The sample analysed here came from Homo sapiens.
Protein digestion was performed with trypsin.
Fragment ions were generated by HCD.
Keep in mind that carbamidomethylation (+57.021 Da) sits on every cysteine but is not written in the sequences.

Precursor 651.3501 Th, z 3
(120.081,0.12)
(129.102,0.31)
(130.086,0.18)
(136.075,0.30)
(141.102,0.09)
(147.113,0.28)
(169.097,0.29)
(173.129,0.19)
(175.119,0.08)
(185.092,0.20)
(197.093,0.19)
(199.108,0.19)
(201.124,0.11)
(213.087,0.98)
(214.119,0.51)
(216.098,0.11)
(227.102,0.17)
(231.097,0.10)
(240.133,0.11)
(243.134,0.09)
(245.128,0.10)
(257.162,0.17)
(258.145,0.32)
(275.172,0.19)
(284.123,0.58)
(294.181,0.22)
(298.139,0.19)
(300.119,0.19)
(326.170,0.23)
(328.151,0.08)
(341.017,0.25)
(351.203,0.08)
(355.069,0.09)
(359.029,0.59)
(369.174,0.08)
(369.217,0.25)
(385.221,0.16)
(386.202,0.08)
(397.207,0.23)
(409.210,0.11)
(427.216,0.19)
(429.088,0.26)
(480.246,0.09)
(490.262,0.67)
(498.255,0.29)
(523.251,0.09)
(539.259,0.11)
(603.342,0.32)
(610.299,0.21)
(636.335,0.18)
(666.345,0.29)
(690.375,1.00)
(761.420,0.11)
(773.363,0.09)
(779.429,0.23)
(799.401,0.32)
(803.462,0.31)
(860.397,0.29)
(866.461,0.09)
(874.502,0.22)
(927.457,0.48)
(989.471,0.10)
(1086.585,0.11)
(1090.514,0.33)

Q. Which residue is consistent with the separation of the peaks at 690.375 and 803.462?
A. The residue matching the gap of 113.087 is leucine or isoleucine (L/I), residue mass 113.084.

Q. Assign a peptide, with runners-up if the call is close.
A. TPEVAPALSPDALSISQQK
Match confidence: 0.99

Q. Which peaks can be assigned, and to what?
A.
129.102 → y1-H2O
130.086 → y1-NH3
147.113 → y1
199.108 → b2
240.133 → APA internal
257.162 → y2-H2O
258.145 → y2-NH3
275.172 → y2
284.123 → PDA internal
300.119 → SPD internal
326.170 → PEV internal
328.151 → b3
385.221 → y3-H2O
386.202 → y3-NH3
397.207 → PEVA internal
409.210 → b4-H2O
427.216 → b4
480.246 → b5-H2O
490.262 → y4
498.255 → b5
603.342 → y5
666.345 → b7
690.375 → y6
761.420 → b8-H2O
779.429 → b8
803.462 → y7
866.461 → b9
874.502 → y8
1086.585 → y10

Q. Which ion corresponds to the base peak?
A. Ion: y6. m/z: 690.375. Corresponds to the last 6 residues (SISQQK), charge 1+.